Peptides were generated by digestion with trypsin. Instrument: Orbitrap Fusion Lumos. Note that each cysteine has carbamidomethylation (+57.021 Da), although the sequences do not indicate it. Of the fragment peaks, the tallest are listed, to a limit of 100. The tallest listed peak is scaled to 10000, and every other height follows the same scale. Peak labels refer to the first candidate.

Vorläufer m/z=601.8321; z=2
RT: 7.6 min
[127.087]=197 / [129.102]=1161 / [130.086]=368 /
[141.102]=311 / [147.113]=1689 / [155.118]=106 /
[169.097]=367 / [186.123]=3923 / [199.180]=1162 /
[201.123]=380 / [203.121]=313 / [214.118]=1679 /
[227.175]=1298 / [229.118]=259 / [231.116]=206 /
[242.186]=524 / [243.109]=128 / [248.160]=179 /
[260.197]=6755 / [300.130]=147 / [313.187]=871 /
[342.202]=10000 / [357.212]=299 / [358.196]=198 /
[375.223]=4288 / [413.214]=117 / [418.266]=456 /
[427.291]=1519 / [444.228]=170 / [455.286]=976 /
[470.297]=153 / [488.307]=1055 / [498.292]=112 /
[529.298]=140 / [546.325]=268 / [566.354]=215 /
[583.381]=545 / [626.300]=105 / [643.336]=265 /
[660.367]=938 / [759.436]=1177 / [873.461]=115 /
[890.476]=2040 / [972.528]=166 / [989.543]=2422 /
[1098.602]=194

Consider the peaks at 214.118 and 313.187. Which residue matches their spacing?
The peaks are 99.069 apart, matching valine (V) with residue mass 99.068.

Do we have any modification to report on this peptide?
No reportable modification.

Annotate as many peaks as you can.
147.113 (y1 +K); 248.160 (y2 +T); 418.266 (y4 +GL); 546.325 (y5 +Q); 660.367 (y6 +N); 759.436 (y7 +V); 890.476 (y8 +M); 989.543 (y9 +V); 214.118 (b2 +NV); 313.187 (b3 +V); 444.228 (b4 +M); 129.102 (y1-H2O); 130.086 (y1-NH3); 529.298 (y5-NH3); 643.336 (y6-NH3); 186.123 (a2); 300.130 (internal-NQG); 413.214 (internal-NQGL)

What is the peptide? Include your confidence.
NVVMVNQGLTK
Probability correct: 99%

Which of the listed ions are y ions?
y1, y2, y4, y5, y6, y7, y8 and y9.

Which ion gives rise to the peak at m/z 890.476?
The peak at m/z 890.476 belongs to y8, i.e. the last 8 residues (MVNQGLTK), charge 1+.

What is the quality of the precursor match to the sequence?
The calculated m/z equals 601.8317; accordingly, the error equals +0.6 ppm.